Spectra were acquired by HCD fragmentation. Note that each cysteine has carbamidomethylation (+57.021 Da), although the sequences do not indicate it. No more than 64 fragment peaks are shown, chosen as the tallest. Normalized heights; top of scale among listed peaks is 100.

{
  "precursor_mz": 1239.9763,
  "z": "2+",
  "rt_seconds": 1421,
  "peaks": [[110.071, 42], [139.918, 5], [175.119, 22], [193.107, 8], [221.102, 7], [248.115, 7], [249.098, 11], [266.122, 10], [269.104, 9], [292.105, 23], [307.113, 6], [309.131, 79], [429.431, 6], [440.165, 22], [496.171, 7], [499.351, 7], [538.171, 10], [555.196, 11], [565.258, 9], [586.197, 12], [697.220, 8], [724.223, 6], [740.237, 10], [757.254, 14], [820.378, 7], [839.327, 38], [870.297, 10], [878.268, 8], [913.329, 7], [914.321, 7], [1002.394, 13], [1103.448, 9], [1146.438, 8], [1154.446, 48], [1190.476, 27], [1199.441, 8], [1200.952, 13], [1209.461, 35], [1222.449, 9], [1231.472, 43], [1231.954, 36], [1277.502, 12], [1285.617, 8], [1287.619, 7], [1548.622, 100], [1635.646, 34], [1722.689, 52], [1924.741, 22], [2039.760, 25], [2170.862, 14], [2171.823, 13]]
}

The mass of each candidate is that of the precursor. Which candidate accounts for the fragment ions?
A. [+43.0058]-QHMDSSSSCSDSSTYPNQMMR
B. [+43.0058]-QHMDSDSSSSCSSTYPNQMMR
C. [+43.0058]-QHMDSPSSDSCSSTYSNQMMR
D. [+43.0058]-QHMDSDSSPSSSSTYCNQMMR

Answer: D

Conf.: 0.99
Fragment annotation:
110.071	immonium H
175.119	y1
269.104	int(HM)
292.105	b2-NH3
309.131	b2
440.165	b3
538.171	b4-NH3
555.196	b4
565.258	y4
740.237	b6-NH3
757.254	b6
839.327	y6
1002.394	y7
1103.448	y8
1154.446	y20²⁺
1190.476	y9
1231.472	prec-NH3²⁺
1277.502	y10
1548.622	y13
1635.646	y14
1722.689	y15
1924.741	y17
2039.760	y18